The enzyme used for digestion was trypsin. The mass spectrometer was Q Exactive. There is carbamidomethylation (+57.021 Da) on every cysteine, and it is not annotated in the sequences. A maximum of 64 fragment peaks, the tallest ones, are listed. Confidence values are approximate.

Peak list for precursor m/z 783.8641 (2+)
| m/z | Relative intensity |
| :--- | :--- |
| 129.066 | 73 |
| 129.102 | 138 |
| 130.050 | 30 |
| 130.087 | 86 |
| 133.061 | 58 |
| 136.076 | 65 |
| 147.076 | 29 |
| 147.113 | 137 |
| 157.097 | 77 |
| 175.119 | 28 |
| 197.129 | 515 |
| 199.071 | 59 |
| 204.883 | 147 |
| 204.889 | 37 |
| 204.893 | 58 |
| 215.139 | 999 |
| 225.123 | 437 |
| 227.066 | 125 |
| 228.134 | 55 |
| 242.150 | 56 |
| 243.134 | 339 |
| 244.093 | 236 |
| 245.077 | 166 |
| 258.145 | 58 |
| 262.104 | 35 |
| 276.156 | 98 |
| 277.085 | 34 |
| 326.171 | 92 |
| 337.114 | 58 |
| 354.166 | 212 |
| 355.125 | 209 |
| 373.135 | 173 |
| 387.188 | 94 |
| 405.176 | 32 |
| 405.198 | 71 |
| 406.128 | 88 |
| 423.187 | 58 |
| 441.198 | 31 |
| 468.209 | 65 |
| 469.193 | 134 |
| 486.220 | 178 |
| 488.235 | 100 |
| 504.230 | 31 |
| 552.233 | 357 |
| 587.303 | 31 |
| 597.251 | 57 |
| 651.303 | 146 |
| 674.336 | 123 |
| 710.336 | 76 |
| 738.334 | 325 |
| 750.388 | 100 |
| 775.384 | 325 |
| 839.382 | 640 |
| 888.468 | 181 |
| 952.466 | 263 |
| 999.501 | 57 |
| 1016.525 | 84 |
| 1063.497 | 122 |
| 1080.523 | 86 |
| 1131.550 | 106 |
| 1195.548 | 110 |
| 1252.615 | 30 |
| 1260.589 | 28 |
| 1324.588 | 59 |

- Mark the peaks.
  y1+: 147.113
y2+: 276.156
y3+: 405.198
y4+: 552.233
y5+: 651.303
y6+: 738.334
y7+: 839.382
y8+: 952.466
y9+: 1080.523
y10+: 1195.548
y11+: 1324.588
b2+: 243.134
y1-H2O+: 129.102
y1-NH3+: 130.087
y2-H2O+: 258.145
y3-H2O+: 387.188
y4-CH4SO+: 488.235
y5-CH4SO+: 587.303
y6-CH4SO+: 674.336
y7-CH4SO+: 775.384
y8-CH4SO+: 888.468
y9-CH4SO+: 1016.525
y9-NH3+: 1063.497
y10-CH4SO+: 1131.550
y11-CH4SO+: 1260.589
b2-H2O+: 225.123
b3-H2O+: 354.166
b4-H2O+: 469.193
b5-H2O+: 597.251
b6-H2O+: 710.336
a2+: 215.139
internal ED-H2O: 227.066
internal QL: 242.150
internal DQ: 244.093
internal ED: 245.077
internal M(+15.99)E: 277.085
internal EDQ-H2O: 355.125
internal EDQ: 373.135
internal M(+15.99)EE: 406.128
internal LEDQ: 486.220

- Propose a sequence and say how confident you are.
  ELEDQLTSVM(+15.99)EEK (secure, 99%)

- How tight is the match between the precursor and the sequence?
  Using the theoretical m/z of 783.8638, one obtains an error of +0.4 ppm.

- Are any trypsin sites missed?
  It has none.

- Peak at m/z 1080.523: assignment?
  Ion: y9+. m/z: 1080.523. Corresponds to the last 9 residues (QLTSVMEEK), charge 1+.

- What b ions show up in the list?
  b2.